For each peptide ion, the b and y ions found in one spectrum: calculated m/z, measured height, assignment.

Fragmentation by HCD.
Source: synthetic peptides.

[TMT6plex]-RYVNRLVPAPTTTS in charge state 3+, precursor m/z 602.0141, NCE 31
[649.898] 100 [b9²⁺] / [748.949] 83 [b11²⁺] / [799.472] 77 [b12²⁺]
[207.098] 75 [y2] / [565.853] 30 [b7²⁺] / [106.050] 18 [y1]
[506.246] 15 [y5] / [849.996] 12 [b13²⁺] / [308.145] 9 [y3]
[549.335] 7 [b2] / [516.319] 6 [b6²⁺] / [614.380] 5 [b8²⁺]
[674.336] 5 [y7] / [698.425] 3 [b10²⁺] / [386.271] 2 [b1]

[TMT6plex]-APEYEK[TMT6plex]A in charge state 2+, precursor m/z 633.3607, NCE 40
[301.207] 100 [b1] / [965.514] 90 [y6] / [447.313] 40 [y2]
[739.419] 31 [y4] / [527.303] 17 [b3] / [576.355] 16 [y3]
[819.409] 14 [b5] / [868.461] 10 [y5] / [690.366] 8 [b4]
[588.837] 6 [b6²⁺] / [483.261] 5 [y6²⁺]

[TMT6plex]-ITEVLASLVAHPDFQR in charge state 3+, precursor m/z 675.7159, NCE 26
[662.326] 100 [y5] / [682.411] 62 [b11²⁺] / [799.385] 46 [y6]
[870.422] 46 [y7] / [400.196] 31 [y6²⁺] / [788.451] 23 [b13²⁺]
[969.490] 23 [y8] / [1226.756] 23 [b10] / [435.714] 15 [y7²⁺]
[450.246] 15 [y3] / [485.249] 15 [y8²⁺] / [672.413] 15 [b4]
[785.497] 15 [b5] / [943.566] 15 [b7] / [585.307] 8 [y10²⁺]
[856.534] 8 [b6] / [926.014] 8 [b15²⁺] / [1056.650] 8 [b8]
[1155.719] 8 [b9]

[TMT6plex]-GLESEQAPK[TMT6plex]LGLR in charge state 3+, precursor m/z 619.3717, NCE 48
[529.318] 100 [b3] / [175.119] 83 [y1] / [287.192] 66 [b1]
[616.350] 57 [b4] / [400.276] 54 [b2] / [745.393] 48 [b5]
[873.452] 27 [b6] / [345.224] 19 [y3] / [458.309] 19 [y4]
[912.619] 14 [y6] / [944.489] 12 [b7] / [288.203] 11 [y2]
[456.813] 11 [y6²⁺] / [556.361] 11 [y8²⁺] / [983.656] 7 [y7]
[492.332] 5 [y7²⁺] / [1111.715] 4 [y8] / [664.398] 3 [y10²⁺]
[1327.790] 3 [y10] / [173.116] 2 [y3²⁺] / [699.903] 2 [b9²⁺]
[1240.757] 2 [y9]

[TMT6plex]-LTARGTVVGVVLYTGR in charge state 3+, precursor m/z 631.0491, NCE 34
[641.906] 100 [b11²⁺] / [698.448] 74 [b12²⁺] / [592.372] 55 [b10²⁺]
[609.336] 47 [y5] / [175.119] 45 [y1] / [864.494] 39 [y8]
[336.224] 35 [b4²⁺] / [708.404] 33 [y6] / [542.837] 30 [b9²⁺]
[496.251] 29 [y4] / [514.327] 23 [b8²⁺] / [774.946] 22 [y15²⁺]
[779.980] 22 [b13²⁺] / [343.254] 17 [b1] / [464.793] 16 [b7²⁺]
[963.562] 16 [y9] / [415.258] 11 [b6²⁺] / [333.188] 10 [y3]
[807.472] 9 [y7] / [364.734] 7 [b5²⁺] / [515.339] 7 [b3]
[830.503] 7 [b14²⁺] / [1220.700] 7 [y12] / [232.140] 6 [y2]
[1062.631] 5 [y10]

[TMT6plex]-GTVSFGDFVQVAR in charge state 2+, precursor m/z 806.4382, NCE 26
[719.420] 100 [y6] / [893.457] 100 [b7] / [175.119] 33 [y1]
[778.430] 33 [b6]

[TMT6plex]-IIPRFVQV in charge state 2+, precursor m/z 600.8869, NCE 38
[456.338] 100 [b2] / [343.254] 82 [b1] / [355.250] 53 [b4²⁺]
[745.436] 51 [y6] / [858.520] 51 [y7] / [542.347] 41 [b7²⁺]
[246.145] 24 [y2] / [478.318] 21 [b6²⁺] / [955.629] 11 [b6]
[428.784] 10 [b5²⁺]

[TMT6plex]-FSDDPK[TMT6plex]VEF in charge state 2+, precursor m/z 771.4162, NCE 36
[694.325] 100 [b4] / [848.508] 86 [y5] / [579.298] 30 [b3]
[574.821] 13 [b6²⁺] / [688.877] 13 [b8²⁺] / [377.239] 11 [b1]
[963.535] 10 [y6] / [624.355] 8 [b7²⁺] / [1165.594] 5 [y8]
[464.271] 4 [b2] / [751.455] 4 [y4] / [791.377] 2 [b5]
[1078.562] 2 [y7]

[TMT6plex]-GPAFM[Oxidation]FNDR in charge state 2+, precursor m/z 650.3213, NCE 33
[175.119] 100 [y1] / [602.350] 35 [b4] / [287.192] 33 [b1]
[455.282] 22 [b3] / [551.257] 7 [y4] / [749.385] 7 [b5]
[290.146] 4 [y2] / [1125.524] 4 [b8] / [404.189] 3 [y3]
[384.244] 2 [b2] / [1013.451] 2 [y8] / [507.229] 1 [y8²⁺]
[698.293] 1 [y5] / [896.454] 1 [b6]

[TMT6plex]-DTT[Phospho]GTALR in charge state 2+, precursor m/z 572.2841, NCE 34
[175.119] 100 [y1] / [517.309] 100 [y5] / [345.197] 33 [b1]
[359.240] 17 [y3] / [288.203] 11 [y2] / [460.288] 8 [y4]
[969.449] 8 [b7] / [446.245] 6 [b2] / [785.328] 5 [b5]
[856.365] 5 [b6]

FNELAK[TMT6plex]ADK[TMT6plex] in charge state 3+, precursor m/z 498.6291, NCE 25
[495.821] 100 [y5²⁺] / [616.884] 61 [y7²⁺] / [552.363] 55 [y6²⁺]
[460.302] 45 [y4²⁺] / [562.340] 33 [y3] / [262.119] 26 [b2]
[391.161] 22 [b3] / [491.303] 19 [y2] / [376.276] 15 [y1]
[673.906] 15 [y8²⁺] / [466.774] 6 [b6²⁺] / [504.245] 6 [b4]
[575.282] 3 [b5] / [502.292] 2 [b7²⁺] / [559.806] 1 [b8²⁺]

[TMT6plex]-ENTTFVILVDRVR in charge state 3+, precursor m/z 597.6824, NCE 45
[675.351] 100 [b4] / [822.419] 67 [b5] / [175.119] 64 [y1]
[574.303] 56 [b3] / [215.648] 43 [y3²⁺] / [430.288] 35 [y3]
[473.256] 33 [b2] / [274.187] 32 [y2] / [921.488] 28 [b6]
[359.213] 27 [b1] / [379.238] 9 [y6²⁺] / [757.468] 8 [y6]
[870.552] 7 [y7] / [322.696] 5 [y5²⁺] / [644.384] 5 [y5]
[1034.572] 5 [b7] / [435.780] 4 [y7²⁺] / [545.315] 3 [y4]
[716.917] 3 [y12²⁺] / [969.620] 3 [y8] / [273.161] 2 [y4²⁺]
[759.430] 2 [b11²⁺]